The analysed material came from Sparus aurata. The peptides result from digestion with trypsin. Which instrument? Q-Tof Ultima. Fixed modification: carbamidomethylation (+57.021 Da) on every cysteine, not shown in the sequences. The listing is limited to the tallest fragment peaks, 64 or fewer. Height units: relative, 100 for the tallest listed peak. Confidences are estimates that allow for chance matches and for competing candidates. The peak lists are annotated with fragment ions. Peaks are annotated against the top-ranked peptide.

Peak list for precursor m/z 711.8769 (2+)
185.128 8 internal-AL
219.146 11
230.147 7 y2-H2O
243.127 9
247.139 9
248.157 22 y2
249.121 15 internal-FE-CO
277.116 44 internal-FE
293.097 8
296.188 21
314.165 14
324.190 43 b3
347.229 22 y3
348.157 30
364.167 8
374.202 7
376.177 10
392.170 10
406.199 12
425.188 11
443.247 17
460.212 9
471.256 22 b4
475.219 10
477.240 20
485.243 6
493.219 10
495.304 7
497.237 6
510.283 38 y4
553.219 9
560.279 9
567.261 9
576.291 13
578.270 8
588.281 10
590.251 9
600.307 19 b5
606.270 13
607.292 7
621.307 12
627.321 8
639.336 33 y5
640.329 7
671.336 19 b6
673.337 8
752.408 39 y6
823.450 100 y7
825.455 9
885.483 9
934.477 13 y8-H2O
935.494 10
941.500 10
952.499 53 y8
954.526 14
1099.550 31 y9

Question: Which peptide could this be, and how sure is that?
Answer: (pyro)-QLVFEALEYVTK
Estimated confidence: almost certain

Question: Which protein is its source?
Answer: Regulator of microtubule dynamics protein 1 (rmdn1, A0A671Z1W6), residues 134 to 145.

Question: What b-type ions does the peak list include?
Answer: b3, b4, b5 and b6.